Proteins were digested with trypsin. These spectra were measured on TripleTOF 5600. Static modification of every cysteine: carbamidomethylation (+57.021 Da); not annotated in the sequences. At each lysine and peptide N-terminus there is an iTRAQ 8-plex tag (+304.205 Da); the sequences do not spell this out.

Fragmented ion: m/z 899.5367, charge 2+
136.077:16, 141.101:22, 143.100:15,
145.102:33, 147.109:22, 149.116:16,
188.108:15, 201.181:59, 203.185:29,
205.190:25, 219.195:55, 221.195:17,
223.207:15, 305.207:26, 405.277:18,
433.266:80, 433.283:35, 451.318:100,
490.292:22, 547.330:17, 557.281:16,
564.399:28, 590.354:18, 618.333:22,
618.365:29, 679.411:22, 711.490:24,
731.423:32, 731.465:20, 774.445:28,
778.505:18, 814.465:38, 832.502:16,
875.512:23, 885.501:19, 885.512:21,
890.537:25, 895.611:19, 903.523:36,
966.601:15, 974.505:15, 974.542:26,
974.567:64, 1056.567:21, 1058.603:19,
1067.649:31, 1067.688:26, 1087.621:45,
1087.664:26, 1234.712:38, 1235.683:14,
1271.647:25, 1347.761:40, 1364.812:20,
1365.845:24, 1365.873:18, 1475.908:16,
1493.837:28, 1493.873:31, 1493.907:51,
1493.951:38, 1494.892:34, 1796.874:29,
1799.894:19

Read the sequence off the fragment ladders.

Precursor neutral mass is 1797.059 Da (m/z 899.5367, charge state 2+).

Take water plus a proton (19.018) as the start and read the y series from the C-terminus:
y1 451.318: +432.300 = K(+304.21)
y2 564.399: +113.081 = L/I
y ion 1067.688: +503.289 = a gap, left open
y ion 1365.845: +298.157 = a gap, left open
Remaining mass between the last y ion and MH+: 432.22 = Q with the terminal +304.21

The b series is read from the N-terminus and starts from a proton (1.007):
b1 433.266: +432.259 = Q with the terminal +304.21
b2 490.292: +57.026 = G
b3 547.330: +57.038 = G
b4 618.365: +71.035 = A
b6 832.502: +214.137 = a gap that could be L/I + T
b7 903.523: +71.021 = A
b8 974.567: +71.044 = A
b10 1234.712: +260.145 = a gap that could be F + L/I
Step from the final b ion to the whole peptide (MH+ - H2O): 545.34 = a gap, left open

b 618.365 plus y 1067.688 differs from the neutral mass plus two protons by 113.02 = L/I
b 832.502 plus y 1067.688 differs from the neutral mass plus two protons by 101.12 = T

These singly charged ions give only part of the sequence: QGGALTAA[gap 260.145]LK. Any L could be I.

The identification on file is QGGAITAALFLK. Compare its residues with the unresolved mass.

260.145 Da is LF, whose residues add up to 260.152.
The peptide's calculated mass is 1797.097 Da.

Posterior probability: 0.99
Peak assignments: 405.277 a1 | 433.266 b1 | 451.318 y1 | 490.292 b2 | 547.330 b3 | 564.399 y2 | 590.354 a4 | 618.365 b4 | 711.490 y3 | 731.423 b5 | 814.465 b6-H2O | 832.502 b6 | 885.512 b7-H2O | 890.537 p-H2O++ | 895.611 y5 | 903.523 b7 | 966.601 y6 | 974.567 b8 | 1067.688 y7 | 1087.621 b9 | 1234.712 b10 | 1347.761 b11 | 1365.845 y11